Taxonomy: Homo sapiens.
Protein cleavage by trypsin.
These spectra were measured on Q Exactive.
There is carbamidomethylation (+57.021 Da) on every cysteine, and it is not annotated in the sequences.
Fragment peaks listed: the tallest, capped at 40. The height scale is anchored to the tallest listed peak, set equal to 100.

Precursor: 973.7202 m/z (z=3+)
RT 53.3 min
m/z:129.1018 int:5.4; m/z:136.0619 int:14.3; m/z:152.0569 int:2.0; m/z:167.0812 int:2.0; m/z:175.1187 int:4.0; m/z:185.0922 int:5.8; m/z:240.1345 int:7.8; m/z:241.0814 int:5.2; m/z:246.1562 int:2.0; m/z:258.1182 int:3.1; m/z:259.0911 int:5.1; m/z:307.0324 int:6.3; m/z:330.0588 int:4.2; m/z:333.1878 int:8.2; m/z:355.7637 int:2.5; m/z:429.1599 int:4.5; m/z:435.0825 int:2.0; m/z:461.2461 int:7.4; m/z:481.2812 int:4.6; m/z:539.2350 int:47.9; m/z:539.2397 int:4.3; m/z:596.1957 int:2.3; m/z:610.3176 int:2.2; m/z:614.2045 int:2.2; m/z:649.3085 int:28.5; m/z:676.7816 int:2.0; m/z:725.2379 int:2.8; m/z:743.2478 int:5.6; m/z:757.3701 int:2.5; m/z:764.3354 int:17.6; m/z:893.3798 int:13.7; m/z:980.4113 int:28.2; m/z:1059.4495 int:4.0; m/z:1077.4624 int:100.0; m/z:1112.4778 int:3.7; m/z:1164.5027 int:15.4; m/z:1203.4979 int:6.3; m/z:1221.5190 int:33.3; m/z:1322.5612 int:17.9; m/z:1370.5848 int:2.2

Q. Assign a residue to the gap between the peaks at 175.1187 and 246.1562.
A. Gap 71.0375: alanine (A), residue mass 71.0371.

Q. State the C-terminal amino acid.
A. Arginine, R.

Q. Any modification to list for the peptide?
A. Yes, as follows: phosphorylation on S10.

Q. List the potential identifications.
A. {"EKLQEEGGGS(ph)DEEETGSPSEDGMQSAR": "almost certain, 98%"}

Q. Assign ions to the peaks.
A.
| m/z | ion |
|---|---|
| 175.1187 | y1 |
| 246.1562 | y2 |
| 333.1878 | y3 |
| 461.2461 | y4 |
| 649.3085 | y6 |
| 764.3354 | y7 |
| 893.3798 | y8 |
| 980.4113 | y9 |
| 1077.4624 | y10 |
| 539.2350 | y10^2 |
| 1164.5027 | y11 |
| 1221.5190 | y12 |
| 1322.5612 | y13 |
| 757.3701 | b6 |
| 1059.4495 | y10-18 |
| 1203.4979 | y12-18 |
| 240.1345 | b2-18 |
| 481.2812 | b4-18 |
| 610.3176 | b5-18 |
| 1112.4778 | b11-98 |
| 167.0812 | int(SP-18) |
| 185.0922 | int(SP) |
| 241.0814 | int(EE-18) |
| 259.0911 | int(EE) |
| 429.1599 | int(PSED) |

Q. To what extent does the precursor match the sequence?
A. The calculated m/z comes out at 973.7205, for an error of -0.3 ppm.